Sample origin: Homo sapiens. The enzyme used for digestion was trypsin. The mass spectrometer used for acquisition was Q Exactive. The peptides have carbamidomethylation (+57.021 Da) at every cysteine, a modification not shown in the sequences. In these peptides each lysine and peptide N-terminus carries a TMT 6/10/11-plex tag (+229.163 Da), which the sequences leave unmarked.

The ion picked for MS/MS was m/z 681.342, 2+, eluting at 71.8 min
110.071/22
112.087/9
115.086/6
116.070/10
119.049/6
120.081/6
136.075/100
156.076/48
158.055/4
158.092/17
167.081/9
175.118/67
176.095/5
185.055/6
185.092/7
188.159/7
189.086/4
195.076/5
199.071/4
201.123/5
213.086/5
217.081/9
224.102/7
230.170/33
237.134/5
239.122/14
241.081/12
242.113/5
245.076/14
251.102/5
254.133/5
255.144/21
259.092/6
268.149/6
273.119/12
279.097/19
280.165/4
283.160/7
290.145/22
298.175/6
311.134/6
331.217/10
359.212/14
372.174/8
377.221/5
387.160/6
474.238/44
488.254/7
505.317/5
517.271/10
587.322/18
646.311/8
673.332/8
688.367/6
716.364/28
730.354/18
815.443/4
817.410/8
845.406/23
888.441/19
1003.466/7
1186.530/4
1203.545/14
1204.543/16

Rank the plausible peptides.
1) EDLQ[Deamidated]ELNDR, probability 0.99

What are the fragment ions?
imm. R-NH3 at 112.09, y1-NH3+ at 158.09, y1+ at 175.12, whole tag at 230.17, y2-NH3+ at 273.12, y2+ at 290.15, a1+ at 331.22, b1+ at 359.21, internal LQ[Deamidated]E at 372.17, y3-NH3+ at 387.16, b2+ at 474.24, y4+ at 517.27, b3+ at 587.32, y5+ at 646.31, a4+ at 688.37, b4+ at 716.36, a5+ at 817.41, b5+ at 845.41, y7+ at 888.44, y8+ at 1003.47

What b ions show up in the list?
b1, b2, b3, b4 and b5.

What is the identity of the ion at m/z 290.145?
Ion y2+ is the peak at m/z 290.145: the last 2 residues (DR), charge 1+.

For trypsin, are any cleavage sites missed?
No missed sites.